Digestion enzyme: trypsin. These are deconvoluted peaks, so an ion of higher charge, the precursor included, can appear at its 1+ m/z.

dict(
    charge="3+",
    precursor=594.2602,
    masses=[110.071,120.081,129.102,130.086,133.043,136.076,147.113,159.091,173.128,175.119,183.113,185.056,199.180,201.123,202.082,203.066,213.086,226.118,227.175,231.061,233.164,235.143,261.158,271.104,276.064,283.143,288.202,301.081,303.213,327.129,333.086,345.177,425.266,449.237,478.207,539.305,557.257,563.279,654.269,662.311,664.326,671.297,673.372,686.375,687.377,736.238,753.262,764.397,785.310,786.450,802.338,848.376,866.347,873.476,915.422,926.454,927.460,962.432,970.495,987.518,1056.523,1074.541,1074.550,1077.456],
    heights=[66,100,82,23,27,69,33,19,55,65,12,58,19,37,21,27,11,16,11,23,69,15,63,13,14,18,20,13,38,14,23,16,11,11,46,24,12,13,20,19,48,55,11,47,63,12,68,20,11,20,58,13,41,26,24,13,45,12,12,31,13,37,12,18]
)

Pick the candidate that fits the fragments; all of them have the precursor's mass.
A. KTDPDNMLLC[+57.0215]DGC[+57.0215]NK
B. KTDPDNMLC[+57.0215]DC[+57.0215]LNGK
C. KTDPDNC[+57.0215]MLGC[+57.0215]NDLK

Best fit: A
The matched b and y ions number 10 for A, 7 for B and 4 for C.

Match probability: 99%
Annotated peaks: 129.102 y_1-H2O, 130.086 y_1-NH3, 133.043 Imm-C(cam), 147.113 y_1, 261.158 y_2, 327.129 PDN internal, 333.086 C[+57.0215]DG internal, 345.177 b_3, 478.207 y_4, 557.257 b_5, 654.269 b_6-NH3, 671.297 b_6, 736.238 y_6-NH3, 753.262 y_6, 785.310 b_7-NH3, 802.338 b_7, 866.347 y_7, 915.422 b_8